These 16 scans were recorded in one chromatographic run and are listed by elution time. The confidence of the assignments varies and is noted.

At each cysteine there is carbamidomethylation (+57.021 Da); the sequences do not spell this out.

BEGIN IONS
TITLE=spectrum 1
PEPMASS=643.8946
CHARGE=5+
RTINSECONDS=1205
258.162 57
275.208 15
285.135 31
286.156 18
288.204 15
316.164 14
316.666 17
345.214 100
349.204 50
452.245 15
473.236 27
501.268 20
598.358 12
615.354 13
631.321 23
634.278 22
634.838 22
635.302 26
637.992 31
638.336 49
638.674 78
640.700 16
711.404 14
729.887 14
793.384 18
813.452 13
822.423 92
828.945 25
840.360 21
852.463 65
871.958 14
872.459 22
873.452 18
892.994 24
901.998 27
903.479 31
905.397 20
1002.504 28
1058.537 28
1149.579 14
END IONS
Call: none found

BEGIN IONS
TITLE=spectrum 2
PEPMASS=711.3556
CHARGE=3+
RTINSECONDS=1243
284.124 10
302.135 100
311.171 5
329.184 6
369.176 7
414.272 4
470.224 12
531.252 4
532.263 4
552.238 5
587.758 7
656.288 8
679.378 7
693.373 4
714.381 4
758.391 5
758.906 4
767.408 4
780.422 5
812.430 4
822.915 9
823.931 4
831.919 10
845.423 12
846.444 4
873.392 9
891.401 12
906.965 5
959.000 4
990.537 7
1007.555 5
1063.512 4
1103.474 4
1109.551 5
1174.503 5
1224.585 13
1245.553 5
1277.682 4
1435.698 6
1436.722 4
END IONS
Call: QVTGPADKPLPVGDSAEPAPAD
Certainty: low
Assigned peaks: y3 (302.14); y5 (470.22); b3 (329.18); b10 (1007.56); b16^2+ (767.41); b17^2+ (831.92); y3-H2O (284.12); b3-H2O (311.17); b4-NH3 (369.18); b10-NH3 (990.54); b16-H2O^2+ (758.39); b17-H2O^2+ (822.92); b19-H2O^2+ (906.97)

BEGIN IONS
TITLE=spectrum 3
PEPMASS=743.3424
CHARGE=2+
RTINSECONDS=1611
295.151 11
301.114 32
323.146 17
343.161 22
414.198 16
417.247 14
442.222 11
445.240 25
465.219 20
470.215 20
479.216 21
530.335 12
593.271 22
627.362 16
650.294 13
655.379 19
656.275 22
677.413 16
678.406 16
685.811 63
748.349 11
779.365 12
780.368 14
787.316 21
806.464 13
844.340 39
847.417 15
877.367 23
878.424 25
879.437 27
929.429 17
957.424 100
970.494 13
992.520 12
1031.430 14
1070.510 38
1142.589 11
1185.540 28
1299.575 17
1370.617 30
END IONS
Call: AGGHFGEMGLIDNAP
Certainty: very high
Assigned peaks: b4 (323.15); b5 (470.22); b7 (656.28); b8 (787.32); b9 (844.34); b10 (957.42); b10^2+ (479.22); b11 (1070.51); b12 (1185.54); b12^2+ (593.27); b13 (1299.58); b13^2+ (650.29); b14 (1370.62); b14^2+ (685.81); a4 (295.15); a5 (442.22); a10 (929.43); int(DNA) (301.11); int(IDN) (343.16); int(IDNA) (414.20)

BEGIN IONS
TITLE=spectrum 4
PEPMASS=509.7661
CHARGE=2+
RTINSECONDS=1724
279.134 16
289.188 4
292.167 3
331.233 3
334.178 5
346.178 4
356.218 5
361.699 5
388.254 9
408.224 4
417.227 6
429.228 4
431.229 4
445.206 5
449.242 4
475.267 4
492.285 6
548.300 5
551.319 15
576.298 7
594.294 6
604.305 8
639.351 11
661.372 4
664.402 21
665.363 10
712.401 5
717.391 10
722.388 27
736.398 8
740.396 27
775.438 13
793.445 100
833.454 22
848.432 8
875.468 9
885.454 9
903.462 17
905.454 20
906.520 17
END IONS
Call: KYSLFTYP
Certainty: very high
Assigned peaks: y2 (279.13); b2 (292.17); b4 (492.29); b5 (639.35); b6 (740.40); b7 (903.46); b6-H2O (722.39); b6-H2O^2+ (361.70); b7-H2O (885.45); a6 (712.40); a7 (875.47); int(SLFT) (449.24)

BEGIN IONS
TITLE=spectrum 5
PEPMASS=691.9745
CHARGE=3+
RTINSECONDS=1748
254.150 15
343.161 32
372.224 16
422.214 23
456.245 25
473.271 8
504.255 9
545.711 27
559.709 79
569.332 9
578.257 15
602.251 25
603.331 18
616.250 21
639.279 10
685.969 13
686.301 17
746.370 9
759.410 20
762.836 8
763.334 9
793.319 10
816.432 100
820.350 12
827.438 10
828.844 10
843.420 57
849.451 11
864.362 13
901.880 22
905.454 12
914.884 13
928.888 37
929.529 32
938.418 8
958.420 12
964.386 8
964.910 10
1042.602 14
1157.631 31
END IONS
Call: GTLYDSWQEIPGAEAAEAK with a calcium ion in place of two protons (+37.947 Da); the site is not settled
Certainty: low
Assigned peaks: y8 (746.37); y9 (843.42); y9^2+ (422.21); y14^2+ (762.84); y15^2+ (820.35); y16^2+ (901.88); y17^2+ (958.42); y17^3+ (639.28); b3-H2O (254.15); p-H2O^3+ (685.97); p-NH3^3+ (686.30); int(AEAA) (343.16); y14^2+ isotope (763.33)

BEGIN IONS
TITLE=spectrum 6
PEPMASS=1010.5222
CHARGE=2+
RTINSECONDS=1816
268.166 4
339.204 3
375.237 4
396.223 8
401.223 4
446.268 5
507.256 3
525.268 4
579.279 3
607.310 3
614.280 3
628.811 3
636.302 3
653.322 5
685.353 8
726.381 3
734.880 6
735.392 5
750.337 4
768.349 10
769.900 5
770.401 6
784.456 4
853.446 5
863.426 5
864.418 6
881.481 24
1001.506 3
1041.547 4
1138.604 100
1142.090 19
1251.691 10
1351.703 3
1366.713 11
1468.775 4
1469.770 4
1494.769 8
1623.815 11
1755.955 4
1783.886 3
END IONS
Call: GPLQEQDIPCPPQLASLR isolated at M+1
Certainty: very high
Assigned peaks: y3 (375.24); y4 (446.27); y7 (784.46); y9 (1041.55); y10 (1138.60); y11 (1251.69); y12 (1366.71); y13 (1494.77); y14 (1623.82); b3 (268.17); b4 (396.22); b5 (525.27); b6 (653.32); b7 (768.35); b5-H2O (507.26); b6-NH3 (636.30); b7-H2O (750.34); b8-H2O (863.43); b8-NH3 (864.42); p-NH3^2+ (1001.51); int(PLQ) (339.20)

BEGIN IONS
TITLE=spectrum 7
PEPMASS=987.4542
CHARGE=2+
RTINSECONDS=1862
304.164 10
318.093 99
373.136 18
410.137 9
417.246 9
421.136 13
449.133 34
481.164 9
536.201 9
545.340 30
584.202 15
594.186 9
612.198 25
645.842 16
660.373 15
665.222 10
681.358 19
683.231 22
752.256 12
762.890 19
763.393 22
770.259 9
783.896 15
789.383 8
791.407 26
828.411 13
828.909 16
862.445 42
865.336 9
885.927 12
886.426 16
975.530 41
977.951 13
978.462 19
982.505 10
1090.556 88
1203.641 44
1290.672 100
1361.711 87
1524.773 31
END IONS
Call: SDDMYASIDLAMDKIER isolated at M+1
Certainty: very high
Assigned peaks: y2 (304.16); y3 (417.25); y4 (545.34); y5 (660.37); y6 (791.41); y7 (862.45); y8 (975.53); y9 (1090.56); y10 (1203.64); y11 (1290.67); y11^2+ (645.84); y12 (1361.71); y12^2+ (681.36); y13 (1524.77); y13^2+ (762.89); y14^2+ (828.41); y15^2+ (885.93); b3 (318.09); b4 (449.13); b5 (612.20); b6 (683.23); b7 (770.26); b5-H2O (594.19); b6-H2O (665.22); b7-H2O (752.26); b8-H2O (865.34); a4 (421.14); a5 (584.20); p-H2O^2+ (977.95); int(DMY) (410.14); y13^2+ isotope (763.39); y14^2+ isotope (828.91); y15^2+ isotope (886.43); p-H2O^2+ isotope (978.46)

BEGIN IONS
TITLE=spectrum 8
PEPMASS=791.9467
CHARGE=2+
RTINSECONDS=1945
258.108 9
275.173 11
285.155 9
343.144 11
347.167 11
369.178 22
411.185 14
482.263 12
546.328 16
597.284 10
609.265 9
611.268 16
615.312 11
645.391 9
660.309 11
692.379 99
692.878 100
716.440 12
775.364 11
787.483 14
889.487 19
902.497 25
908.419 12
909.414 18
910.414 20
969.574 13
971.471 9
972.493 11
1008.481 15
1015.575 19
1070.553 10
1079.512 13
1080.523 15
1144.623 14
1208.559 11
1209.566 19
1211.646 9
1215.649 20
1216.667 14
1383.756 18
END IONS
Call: VVPAAELDAAVGTLAGK isolated at M+1
Certainty: very high
Assigned peaks: y3 (275.17); y6 (546.33); y7 (645.39); y8 (716.44); y10 (902.50); y11 (1015.58); y12 (1144.62); y13 (1215.65); y15 (1383.76); y15^2+ (692.38); int(DAA) (258.11); int(PAAE) (369.18); int(PAAEL) (482.26); y15^2+ isotope (692.88)

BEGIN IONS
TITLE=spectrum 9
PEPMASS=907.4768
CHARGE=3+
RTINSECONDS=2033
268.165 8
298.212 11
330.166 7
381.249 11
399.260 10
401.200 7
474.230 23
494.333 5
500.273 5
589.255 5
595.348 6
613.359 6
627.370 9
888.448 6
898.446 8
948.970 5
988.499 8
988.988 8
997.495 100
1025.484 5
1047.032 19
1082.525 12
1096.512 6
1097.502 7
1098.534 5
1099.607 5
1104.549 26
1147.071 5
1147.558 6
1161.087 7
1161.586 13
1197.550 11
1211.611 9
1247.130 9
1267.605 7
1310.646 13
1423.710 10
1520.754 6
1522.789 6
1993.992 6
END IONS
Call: ILATLDVPTSGEVLLDGHSLVDSPDR isolated at M+1
Certainty: very high
Assigned peaks: y4 (474.23); y5 (589.26); y8 (888.45); y9 (1025.48); y10 (1082.53); y11 (1197.55); y12 (1310.65); y13 (1423.71); y14 (1522.79); y17^2+ (898.45); y18^2+ (948.97); y19 (1993.99); y19^2+ (997.50); y20^2+ (1047.03); y21^2+ (1104.55); y22^2+ (1161.09); y23^2+ (1211.61); y24^2+ (1247.13); b3 (298.21); b4 (399.26); b6 (627.37); y19-H2O^2+ (988.50); y19-NH3^2+ (988.99); b4-H2O (381.25); b5-H2O (494.33); int(TLD) (330.17); y22^2+ isotope (1161.59)

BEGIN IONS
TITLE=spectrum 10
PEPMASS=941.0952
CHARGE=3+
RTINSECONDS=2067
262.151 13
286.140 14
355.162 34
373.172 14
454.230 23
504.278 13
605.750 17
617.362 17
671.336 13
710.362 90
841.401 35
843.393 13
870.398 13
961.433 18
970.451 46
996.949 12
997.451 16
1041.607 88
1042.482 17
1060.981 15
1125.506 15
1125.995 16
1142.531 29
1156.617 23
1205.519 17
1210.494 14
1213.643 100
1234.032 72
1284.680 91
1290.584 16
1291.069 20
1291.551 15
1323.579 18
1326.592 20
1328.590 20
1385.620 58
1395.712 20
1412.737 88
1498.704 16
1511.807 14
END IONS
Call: not identified

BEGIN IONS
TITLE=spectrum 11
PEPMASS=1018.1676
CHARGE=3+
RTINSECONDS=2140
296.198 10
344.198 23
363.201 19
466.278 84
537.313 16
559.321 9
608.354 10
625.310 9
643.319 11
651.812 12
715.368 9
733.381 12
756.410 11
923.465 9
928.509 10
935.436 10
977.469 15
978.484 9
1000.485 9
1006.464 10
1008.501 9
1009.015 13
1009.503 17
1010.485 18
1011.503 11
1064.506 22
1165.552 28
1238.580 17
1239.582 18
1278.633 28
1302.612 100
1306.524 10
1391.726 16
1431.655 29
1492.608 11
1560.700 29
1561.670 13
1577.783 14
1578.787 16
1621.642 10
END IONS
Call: VVPPPAPVSSDGGFEFDLDLSDAEAAPPPR isolated at M+3
Certainty: low
Assigned peaks: y4 (466.28); y5 (537.31); y6 (608.35); y9 (923.47); y10 (1010.49); y12 (1238.58); b3 (296.20); p-NH3^3+ (1011.50); int(PPPA) (363.20); int(PPPAPV) (559.32); y12 isotope (1239.58)

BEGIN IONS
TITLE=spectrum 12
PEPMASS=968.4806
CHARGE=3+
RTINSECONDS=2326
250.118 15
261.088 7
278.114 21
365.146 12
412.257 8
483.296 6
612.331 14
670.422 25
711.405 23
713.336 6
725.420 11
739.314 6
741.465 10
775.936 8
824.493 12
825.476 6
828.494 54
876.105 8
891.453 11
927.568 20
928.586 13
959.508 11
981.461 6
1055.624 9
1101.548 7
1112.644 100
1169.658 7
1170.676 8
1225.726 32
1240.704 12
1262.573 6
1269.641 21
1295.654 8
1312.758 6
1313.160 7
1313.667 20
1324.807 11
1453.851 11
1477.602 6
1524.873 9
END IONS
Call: GFMTYLGDCPTYALAANQVSAPTALLR isolated at M+2
Certainty: high
Assigned peaks: y6 (670.42); y7 (741.47); y8 (828.49); y9 (927.57); y10 (1055.62); y11 (1169.66); y12 (1240.70); b6 (713.34); b13 (1477.60); y12-NH3^2+ (612.33)

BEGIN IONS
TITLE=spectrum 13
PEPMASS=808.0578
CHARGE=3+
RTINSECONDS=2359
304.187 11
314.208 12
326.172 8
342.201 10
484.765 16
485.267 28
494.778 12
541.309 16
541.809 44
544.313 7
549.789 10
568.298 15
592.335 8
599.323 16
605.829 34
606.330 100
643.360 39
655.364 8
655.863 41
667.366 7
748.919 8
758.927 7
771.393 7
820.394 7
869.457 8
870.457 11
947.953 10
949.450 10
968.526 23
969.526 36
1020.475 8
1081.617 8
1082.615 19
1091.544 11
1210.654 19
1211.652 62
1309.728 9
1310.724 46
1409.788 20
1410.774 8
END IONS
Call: QEVEALTPDISAFAESWDSVAR isolated at M+1
Certainty: low
Assigned peaks: y7 (820.39); y8 (949.45); y9 (1020.48); b7 (771.39)

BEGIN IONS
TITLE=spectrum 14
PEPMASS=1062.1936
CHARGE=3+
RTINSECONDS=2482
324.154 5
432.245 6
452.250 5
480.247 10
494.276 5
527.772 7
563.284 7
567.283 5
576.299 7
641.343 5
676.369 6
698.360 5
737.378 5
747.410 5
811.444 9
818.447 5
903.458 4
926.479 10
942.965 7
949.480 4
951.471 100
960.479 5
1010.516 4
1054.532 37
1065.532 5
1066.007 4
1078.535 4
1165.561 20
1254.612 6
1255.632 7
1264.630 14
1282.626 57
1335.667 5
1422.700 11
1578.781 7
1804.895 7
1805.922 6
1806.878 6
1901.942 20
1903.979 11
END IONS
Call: ALHTAFGLDQPMPPEGVSAVSEMAALMGEKV isolated at M+1
Certainty: very high
Assigned peaks: y4 (432.25); y5 (563.28); y6 (676.37); y7 (747.41); y8 (818.45); y9 (949.48); y10 (1078.54); y11 (1165.56); y12 (1264.63); y13 (1335.67); y14 (1422.70); y16 (1578.78); y18 (1804.90); y19 (1901.94); y19^2+ (951.47); y21^2+ (1065.53); b5 (494.28); b6 (641.34); b7 (698.36); b8 (811.44); b9 (926.48); b10 (1054.53); b10^2+ (527.77); b11^2+ (576.30); b12 (1282.63); b19^2+ (960.48); b25^2+ (1254.61); y19-NH3^2+ (942.97); b11-H2O^2+ (567.28); int(PPE) (324.15); int(PPEGV) (480.25)

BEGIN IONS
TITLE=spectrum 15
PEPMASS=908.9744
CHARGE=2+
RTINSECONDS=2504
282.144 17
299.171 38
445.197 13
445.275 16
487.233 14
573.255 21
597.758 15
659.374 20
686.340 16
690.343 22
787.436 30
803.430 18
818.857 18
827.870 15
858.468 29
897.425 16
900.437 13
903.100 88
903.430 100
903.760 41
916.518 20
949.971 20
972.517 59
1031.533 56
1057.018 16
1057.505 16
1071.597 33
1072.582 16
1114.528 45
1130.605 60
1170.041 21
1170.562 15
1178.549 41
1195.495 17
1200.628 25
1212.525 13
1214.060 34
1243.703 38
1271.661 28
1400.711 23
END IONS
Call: LSDEQLVDLLTRLDEG isolated at M+1
Certainty: high
Assigned peaks: y6 (690.34); y7 (803.43); y8 (916.52); y9 (1031.53); y10 (1130.61); y11 (1243.70); b4 (445.20); b5 (573.26); b6 (686.34); b8 (900.44)

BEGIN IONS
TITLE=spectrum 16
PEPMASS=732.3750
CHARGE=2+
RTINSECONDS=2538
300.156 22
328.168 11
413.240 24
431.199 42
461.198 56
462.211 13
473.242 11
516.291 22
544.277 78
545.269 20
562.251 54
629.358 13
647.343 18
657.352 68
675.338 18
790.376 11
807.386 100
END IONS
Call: MLADLIPTFDTIN
Certainty: high
Assigned peaks: y4 (462.21); y7 (807.39); b4 (431.20); b5 (544.28); b6 (657.35); y7-NH3 (790.38); int(LAD) (300.16); int(LADL) (413.24); int(PTFD) (461.20); int(PTFDT) (562.25)

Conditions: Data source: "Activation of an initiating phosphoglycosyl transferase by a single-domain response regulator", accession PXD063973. The sample is from Myxococcus xanthus DK 1622. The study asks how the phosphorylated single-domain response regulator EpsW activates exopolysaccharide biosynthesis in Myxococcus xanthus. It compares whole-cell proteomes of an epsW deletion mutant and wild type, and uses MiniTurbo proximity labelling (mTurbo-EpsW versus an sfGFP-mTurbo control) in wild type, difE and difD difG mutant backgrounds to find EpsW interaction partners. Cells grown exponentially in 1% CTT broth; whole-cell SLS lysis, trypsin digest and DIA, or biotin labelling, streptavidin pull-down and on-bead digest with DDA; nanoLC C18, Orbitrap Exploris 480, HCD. The sample: strain: DK1622 background; material: cells. Digested with trypsin. Fragment spectra were generated by HCD and measured on Orbitrap Exploris 480.